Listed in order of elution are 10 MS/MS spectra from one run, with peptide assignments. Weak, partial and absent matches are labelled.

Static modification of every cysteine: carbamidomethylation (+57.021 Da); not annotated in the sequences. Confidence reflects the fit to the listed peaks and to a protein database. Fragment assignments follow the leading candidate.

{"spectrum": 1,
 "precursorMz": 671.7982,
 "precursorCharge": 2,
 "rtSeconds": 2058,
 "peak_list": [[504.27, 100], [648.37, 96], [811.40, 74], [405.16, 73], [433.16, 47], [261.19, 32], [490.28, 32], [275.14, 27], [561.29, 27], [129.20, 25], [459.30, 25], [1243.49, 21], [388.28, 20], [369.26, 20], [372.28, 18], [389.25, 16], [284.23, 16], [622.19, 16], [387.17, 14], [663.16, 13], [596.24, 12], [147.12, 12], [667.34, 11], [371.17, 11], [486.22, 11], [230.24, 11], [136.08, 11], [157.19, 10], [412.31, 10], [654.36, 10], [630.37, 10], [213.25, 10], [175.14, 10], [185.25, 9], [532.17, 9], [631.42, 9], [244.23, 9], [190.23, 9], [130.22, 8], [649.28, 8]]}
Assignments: y(1) (147.12) | y(2) (261.19) | y(3) (389.25) | y(4) (490.28) | y(5) (561.29) | y(6) (648.37) | y(7) (811.40) | y(11) (1243.49) | y(11)^2+ (622.19) | b(2) (157.19) | b(4) (369.26) | b(5) (532.17) | y(3)-18 (371.17) | y(3)-17 (372.28) | y(6)-18 (630.37) | a(5) (504.27) | a(2) or y(1)-18 (129.20) | a(3) or y(2)-17 (244.23) | immonium Y (136.08) | y(6) 13C (649.28)
Candidate peptides: {"VGDD(-18.01)YYSATQNK": "low", "VGD(-18.01)DYYSATQNK": "low"}
Positional isomers that this scan does not fully resolve.
Measured neutral mass: 1341.582 Da

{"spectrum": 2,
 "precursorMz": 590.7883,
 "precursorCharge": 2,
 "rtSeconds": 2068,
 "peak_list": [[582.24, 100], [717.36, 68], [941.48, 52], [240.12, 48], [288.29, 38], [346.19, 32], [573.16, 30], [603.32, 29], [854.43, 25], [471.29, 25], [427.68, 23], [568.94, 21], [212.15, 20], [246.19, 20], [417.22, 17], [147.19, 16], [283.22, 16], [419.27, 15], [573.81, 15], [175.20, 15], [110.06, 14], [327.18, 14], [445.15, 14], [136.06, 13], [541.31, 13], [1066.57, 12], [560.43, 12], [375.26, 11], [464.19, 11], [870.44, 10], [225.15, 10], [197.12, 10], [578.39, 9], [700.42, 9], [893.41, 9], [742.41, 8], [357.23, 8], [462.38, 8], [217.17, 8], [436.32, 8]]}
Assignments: y(1) (175.20) | y(2) (288.29) | y(3) (417.22) | y(5) (603.32) | y(6) (717.36) | y(7) (854.43) | y(7)^2+ (427.68) | y(8) (941.48) | y(8)^2+ (471.29) | b(2) (240.12) | b(3) (327.18) | b(4) (464.19) | b(5) (578.39) | b(8) (893.41) | y(6)-17 (700.42) | y(8)-18^2+ (462.38) | a(2) (212.15) | a(4) (436.32) | immonium H (110.06)
Candidate peptides: {"(+26.02)-VNSHNGEELR": "moderate"}
Measured neutral mass: 1179.562 Da

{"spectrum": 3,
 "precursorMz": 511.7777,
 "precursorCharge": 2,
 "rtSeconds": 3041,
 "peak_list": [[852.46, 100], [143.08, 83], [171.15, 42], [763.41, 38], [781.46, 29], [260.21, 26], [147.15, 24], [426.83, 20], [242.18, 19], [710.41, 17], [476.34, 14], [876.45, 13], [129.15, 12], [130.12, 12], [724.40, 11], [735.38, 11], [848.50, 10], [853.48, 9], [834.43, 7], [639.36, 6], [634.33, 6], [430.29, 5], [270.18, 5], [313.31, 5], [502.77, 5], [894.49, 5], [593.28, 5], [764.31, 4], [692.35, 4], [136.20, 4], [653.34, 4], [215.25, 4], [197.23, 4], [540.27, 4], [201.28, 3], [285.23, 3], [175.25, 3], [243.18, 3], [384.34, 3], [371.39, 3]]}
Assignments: y(1) (147.15) | y(2) (260.21) | y(4) (540.27) | y(5) (639.36) | y(6) (710.41) | y(7) (781.46) | y(8) (852.46) | y(8)^2+ (426.83) | y(9)^2+ (476.34) | b(2) (171.15) | b(3) (242.18) | b(4) (313.31) | b(5) (384.34) | b(7) (634.33) | b(8) (763.41) | b(9) (876.45) | y(1)-18 (129.15) | y(3)-18 (371.39) | y(6)-18 (692.35) | y(8)-18 (834.43) | a(2) (143.08) | a(4) (285.23) | a(8) (735.38) | a(9) (848.50) | precursor-18^2+ (502.77) | b(8) 13C (764.31) | y(8) 13C (853.48)
Candidate peptides: {"AVAAAVEELK and a sodium ion in place of a proton (+21.982 Da), position not fixed by the fragments": "high"}
Measured neutral mass: 1021.541 Da

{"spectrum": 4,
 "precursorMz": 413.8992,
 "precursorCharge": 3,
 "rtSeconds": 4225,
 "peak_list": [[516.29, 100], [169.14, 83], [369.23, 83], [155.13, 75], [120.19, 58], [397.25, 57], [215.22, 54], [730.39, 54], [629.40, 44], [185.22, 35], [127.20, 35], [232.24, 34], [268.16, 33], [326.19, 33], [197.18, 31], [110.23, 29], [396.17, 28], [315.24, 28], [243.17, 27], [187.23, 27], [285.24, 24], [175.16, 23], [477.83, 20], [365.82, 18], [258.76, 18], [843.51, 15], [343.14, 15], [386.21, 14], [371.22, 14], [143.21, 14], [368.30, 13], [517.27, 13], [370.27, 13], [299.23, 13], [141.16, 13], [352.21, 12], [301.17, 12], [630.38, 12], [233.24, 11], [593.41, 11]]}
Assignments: y(1) (175.16) | y(2) (232.24) | y(3) (369.23) | y(3)^2+ (185.22) | y(4) (516.29) | y(4)^2+ (258.76) | y(5) (629.40) | y(5)^2+ (315.24) | y(6) (730.39) | y(6)^2+ (365.82) | y(7) (843.51) | b(2) (155.13) | b(3) (268.16) | b(4) (397.25) | y(3)-17 (352.21) | y(8)-18^2+ (477.83) | a(2) (127.20) | immonium H (110.23) | immonium F (120.19) | y(3) 13C (370.27) | y(4) 13C (517.27) | y(5) 13C (630.38)
Candidate peptides: {"(+26.02)-AGIELTLFHGR": "high"}
Error: -1.1 ppm | Matched intensity: 65% | Measured neutral mass: 1238.676 Da

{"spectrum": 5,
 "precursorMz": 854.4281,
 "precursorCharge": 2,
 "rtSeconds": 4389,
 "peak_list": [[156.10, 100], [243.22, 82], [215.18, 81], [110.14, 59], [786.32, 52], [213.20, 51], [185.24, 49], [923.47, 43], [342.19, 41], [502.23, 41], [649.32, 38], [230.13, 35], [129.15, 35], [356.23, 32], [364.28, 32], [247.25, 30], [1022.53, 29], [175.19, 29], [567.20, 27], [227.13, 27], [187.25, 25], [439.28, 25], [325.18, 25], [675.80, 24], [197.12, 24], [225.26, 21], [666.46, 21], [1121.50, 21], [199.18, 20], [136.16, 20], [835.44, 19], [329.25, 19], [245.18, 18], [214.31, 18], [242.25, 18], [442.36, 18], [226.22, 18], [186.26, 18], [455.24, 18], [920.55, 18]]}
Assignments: y(1) (156.10) | y(2) (342.19) | y(3) (502.23) | y(4) (649.32) | y(5) (786.32) | y(6) (923.47) | y(7) (1022.53) | y(8) (1121.50) | y(10)^2+ (675.80) | b(2) (243.22) | b(3) (356.23) | b(8) (920.55) | y(2)-17 (325.18) | b(2)-18 (225.26) | b(4)-18 (439.28) | b(6)-18 (666.46) | a(2) (215.18) | immonium H (110.14)
Candidate peptides: {"ELITQVVHHFCWH selected as M+2": "high"}
Matched intensity: 57% | Measured neutral mass: 1706.842 Da (M+2 peak)

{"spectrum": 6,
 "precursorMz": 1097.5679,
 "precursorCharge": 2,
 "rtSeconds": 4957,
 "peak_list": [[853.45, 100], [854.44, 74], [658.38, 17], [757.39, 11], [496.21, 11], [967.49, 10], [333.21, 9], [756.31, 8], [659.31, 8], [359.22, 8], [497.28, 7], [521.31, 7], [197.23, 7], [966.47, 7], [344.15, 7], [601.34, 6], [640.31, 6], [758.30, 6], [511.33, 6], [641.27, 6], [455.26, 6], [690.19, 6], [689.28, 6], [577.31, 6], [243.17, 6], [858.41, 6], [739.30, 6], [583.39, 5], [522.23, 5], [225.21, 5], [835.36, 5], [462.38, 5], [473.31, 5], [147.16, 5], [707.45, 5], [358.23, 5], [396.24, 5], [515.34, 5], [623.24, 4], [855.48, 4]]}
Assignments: y(1) (147.16) | y(3) (333.21) | y(4) (496.21) | y(5) (659.31) | y(6) (756.31) | y(7) (853.45) | y(8) (966.47) | b(2) (243.17) | b(3) (344.15) | b(4) (473.31) | b(5) (601.34) | b(6) (658.38) | b(7) (757.39) | b(8) (858.41) | y(7)-18 (835.36) | y(17)-18^2+ (967.49) | b(2)-18 (225.21) | b(4)-18 (455.26) | b(5)-18 (583.39) | b(6)-18 (640.31) | b(7) 13C (758.30)
Candidate peptides: {"(+42.01)-SLTEQGVTQEIIPPYYSVK": "high"}
Error: +0.3 ppm | Matched intensity: 58% | Measured neutral mass: 2193.121 Da

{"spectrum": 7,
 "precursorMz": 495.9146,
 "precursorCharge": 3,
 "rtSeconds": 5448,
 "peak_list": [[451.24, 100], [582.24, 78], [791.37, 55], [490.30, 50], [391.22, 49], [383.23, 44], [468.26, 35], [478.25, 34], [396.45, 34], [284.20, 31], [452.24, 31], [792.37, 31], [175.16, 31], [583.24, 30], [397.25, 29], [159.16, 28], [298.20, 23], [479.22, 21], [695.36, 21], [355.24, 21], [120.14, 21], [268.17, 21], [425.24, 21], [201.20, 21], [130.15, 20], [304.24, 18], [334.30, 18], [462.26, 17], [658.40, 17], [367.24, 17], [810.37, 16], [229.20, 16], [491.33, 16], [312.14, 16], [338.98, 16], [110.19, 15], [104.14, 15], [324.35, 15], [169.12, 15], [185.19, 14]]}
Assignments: y(1) (175.16) | y(2) (304.24) | y(3) (451.24) | y(4) (582.24) | y(5) (695.36) | y(6) (810.37) | b(3) (334.30) | b(4) (391.22) | b(5) (490.30) | b(6)^2+ (338.98) | b(7) (791.37) | b(7)^2+ (396.45) | b(6)-18 (658.40) | a(2) (169.12) | a(5) (462.26) | immonium M (104.14) | immonium H (110.19) | immonium F (120.14) | immonium W (159.16) | y(3) 13C (452.24) | b(5) 13C (491.33) | y(4) 13C (583.24) | b(7) 13C (792.37)
Candidate peptides: {"(+26.02)-LGHGVWDLMFER": "high"}
Error: -1.0 ppm | Matched intensity: 64% | Measured neutral mass: 1484.722 Da

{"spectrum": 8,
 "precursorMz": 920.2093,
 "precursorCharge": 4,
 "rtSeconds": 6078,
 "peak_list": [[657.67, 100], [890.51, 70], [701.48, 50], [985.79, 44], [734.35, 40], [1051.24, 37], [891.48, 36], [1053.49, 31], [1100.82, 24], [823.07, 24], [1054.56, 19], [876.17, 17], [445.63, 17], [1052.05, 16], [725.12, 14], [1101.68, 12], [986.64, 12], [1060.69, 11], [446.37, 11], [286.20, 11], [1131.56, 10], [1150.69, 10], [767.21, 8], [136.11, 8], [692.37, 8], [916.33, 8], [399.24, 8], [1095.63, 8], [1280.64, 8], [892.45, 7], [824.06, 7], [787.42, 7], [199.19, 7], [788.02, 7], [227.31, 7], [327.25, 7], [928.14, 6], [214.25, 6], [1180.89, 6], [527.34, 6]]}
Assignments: nothing assigned
Candidate peptides: not identified
Measured neutral mass: 3676.808 Da

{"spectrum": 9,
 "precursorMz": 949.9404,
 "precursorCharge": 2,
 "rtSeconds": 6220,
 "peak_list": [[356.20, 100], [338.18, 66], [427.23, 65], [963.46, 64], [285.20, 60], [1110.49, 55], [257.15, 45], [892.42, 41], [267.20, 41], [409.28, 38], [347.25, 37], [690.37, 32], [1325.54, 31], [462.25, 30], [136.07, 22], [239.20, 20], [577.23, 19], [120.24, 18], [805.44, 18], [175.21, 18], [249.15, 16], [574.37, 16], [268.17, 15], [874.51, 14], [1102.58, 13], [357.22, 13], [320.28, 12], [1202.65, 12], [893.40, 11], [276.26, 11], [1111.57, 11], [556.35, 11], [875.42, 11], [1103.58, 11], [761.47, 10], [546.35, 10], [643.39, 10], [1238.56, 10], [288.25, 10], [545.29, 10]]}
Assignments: y(1) (175.21) | y(2) (276.26) | y(3) (347.25) | y(4) (462.25) | y(5) (577.23) | y(6) (690.37) | y(7) (805.44) | y(8) (892.42) | y(9) (963.46) | y(10) (1110.49) | y(11) (1238.56) | y(12) (1325.54) | b(2) (285.20) | b(3) (356.20) | b(4) (427.23) | b(5) (574.37) | b(2)-18 (267.20) | b(3)-18 (338.18) | b(4)-18 (409.28) | b(5)-18 (556.35) | b(6)-18 (643.39) | a(2) (257.15) | a(5) (546.35) | a(7) (761.47) | immonium F (120.24) | b(3) 13C (357.22) | y(8) 13C (893.40) | y(10) 13C (1111.57)
Candidate peptides: {"(+42.01)-ELAAFSQFASDLDDATR": "low"}
Measured neutral mass: 1897.866 Da

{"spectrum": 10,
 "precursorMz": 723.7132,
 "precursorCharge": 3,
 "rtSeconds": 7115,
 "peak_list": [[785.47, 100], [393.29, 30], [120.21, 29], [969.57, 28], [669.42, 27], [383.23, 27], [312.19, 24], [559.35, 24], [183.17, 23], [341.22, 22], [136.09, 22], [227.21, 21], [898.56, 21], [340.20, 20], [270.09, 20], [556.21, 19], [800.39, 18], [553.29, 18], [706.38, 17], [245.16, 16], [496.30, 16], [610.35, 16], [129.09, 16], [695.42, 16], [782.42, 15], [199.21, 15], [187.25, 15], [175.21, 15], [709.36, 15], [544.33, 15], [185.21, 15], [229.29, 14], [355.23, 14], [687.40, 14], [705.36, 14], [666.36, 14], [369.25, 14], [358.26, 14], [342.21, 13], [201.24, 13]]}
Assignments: y(1) (175.21) | y(5) (559.35) | y(7) (785.47) | y(7)^2+ (393.29) | y(8) (898.56) | y(9) (969.57) | b(3) (358.26) | b(6) (687.40) | b(7) (800.39) | b(10)^2+ (544.33) | b(3)-18 (340.20) | b(5)-18 (556.21) | b(6)-18 (669.42) | b(7)-18 (782.42)
Candidate peptides: {"(+42.01)-ESVESILGETLALPEALAER": "very low"}
Measured neutral mass: 2168.118 Da

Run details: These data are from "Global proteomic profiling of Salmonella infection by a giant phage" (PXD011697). Sample details: organism: Salmonella enterica serovar Typhimurium; material: cells; medium: M9CA medium with glucose. The peptides come from proteins digested with trypsin. Acquisition was done on Orbitrap Fusion Lumos. Fragments were measured at unit resolution, so match them within 0.5 m/z.